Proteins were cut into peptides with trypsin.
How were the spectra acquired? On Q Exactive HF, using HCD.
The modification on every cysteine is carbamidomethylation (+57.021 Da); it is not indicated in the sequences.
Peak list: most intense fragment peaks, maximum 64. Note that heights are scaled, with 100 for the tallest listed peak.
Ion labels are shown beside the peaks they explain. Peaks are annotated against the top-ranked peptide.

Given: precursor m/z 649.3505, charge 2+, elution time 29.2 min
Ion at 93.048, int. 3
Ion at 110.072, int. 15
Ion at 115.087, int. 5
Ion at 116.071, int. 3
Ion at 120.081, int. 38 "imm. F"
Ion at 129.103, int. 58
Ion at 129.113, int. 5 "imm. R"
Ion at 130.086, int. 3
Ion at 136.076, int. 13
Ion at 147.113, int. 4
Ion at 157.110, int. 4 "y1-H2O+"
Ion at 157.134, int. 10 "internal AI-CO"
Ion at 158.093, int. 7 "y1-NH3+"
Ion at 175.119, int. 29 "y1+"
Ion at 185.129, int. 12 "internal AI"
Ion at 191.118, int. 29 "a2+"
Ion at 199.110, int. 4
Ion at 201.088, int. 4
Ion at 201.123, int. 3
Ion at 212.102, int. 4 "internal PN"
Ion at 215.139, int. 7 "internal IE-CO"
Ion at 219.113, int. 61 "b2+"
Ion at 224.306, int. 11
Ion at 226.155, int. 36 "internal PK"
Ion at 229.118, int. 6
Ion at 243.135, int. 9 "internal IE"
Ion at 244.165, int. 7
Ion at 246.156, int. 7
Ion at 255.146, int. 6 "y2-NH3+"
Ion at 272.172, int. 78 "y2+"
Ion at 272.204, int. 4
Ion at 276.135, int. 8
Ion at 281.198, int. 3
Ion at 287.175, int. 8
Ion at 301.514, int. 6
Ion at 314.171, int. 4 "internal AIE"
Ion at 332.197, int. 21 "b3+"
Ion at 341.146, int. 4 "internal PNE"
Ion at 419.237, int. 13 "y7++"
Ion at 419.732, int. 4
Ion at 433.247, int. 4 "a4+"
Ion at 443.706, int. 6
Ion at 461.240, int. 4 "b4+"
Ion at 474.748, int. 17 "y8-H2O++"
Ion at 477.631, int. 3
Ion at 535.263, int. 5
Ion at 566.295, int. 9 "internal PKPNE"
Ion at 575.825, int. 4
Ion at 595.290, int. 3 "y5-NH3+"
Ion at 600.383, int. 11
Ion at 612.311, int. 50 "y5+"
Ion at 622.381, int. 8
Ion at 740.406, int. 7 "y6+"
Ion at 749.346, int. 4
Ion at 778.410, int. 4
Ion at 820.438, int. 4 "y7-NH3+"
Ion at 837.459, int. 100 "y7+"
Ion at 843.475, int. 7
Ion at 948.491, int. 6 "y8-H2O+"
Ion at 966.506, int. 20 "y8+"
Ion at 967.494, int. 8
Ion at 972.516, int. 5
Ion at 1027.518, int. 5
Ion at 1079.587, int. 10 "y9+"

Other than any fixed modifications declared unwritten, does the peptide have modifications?
No, none to report.

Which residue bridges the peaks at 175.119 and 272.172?
The distance between the peaks is 97.053, which fits the residue mass of proline (P), 97.053.

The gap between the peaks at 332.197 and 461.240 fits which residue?
A residue mass of 129.043, that of glutamate (E), matches the observed gap of 129.043.

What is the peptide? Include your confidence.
{"FAIEPKPNEPR": 0.99}